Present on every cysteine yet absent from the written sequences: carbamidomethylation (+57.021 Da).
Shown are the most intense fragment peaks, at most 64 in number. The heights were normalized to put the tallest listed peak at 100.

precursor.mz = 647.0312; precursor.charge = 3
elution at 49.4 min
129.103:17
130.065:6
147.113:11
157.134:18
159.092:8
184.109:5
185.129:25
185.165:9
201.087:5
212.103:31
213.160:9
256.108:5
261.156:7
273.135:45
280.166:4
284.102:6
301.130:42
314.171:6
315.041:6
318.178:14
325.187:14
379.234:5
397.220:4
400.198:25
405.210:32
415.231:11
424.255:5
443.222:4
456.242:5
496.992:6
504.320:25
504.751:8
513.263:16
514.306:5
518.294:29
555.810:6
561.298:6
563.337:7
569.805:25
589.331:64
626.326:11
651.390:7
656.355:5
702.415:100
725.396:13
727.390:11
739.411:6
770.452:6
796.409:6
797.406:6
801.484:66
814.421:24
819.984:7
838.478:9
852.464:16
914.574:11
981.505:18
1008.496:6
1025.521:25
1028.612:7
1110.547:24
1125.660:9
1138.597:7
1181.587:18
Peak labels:
m/z 702.415: y7
m/z 801.484: y8
m/z 589.331: y6
m/z 405.210: y4
m/z 212.103: int PN
m/z 518.294: y5
m/z 185.129: int IA
m/z 157.134: int IA-CO
m/z 129.103: y1-H2O
m/z 318.178: y3
m/z 325.187: int PNI
m/z 914.574: y9
m/z 147.113: y1
m/z 185.165: int IV-CO
m/z 1125.660: y11
m/z 213.160: int IV
m/z 261.156: y2
m/z 1138.597: b10
m/z 1028.612: y10
m/z 563.337: y11++
m/z 424.255: int PNIV
m/z 184.109: int PN-CO
m/z 201.087: int Q(+0.98)A
Assignment: ELQRQ(+0.98)ASPNIVIALSGNK - weak; or ELQ(+0.98)RQASPNIVIALSGNK - weak; or ELQRQASPNIVIALSGNK as its M+1 isotope - very weak
Protein: Ras-related protein Rab-5A (RAB5A, P20339)
Position in protein: 117-134
Organism: Homo sapiens
Measured neutral mass: 1938.072 Da

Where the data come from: The sample was obtained from Homo sapiens. The proteins underwent trypsin digestion. Fragmentation method: HCD.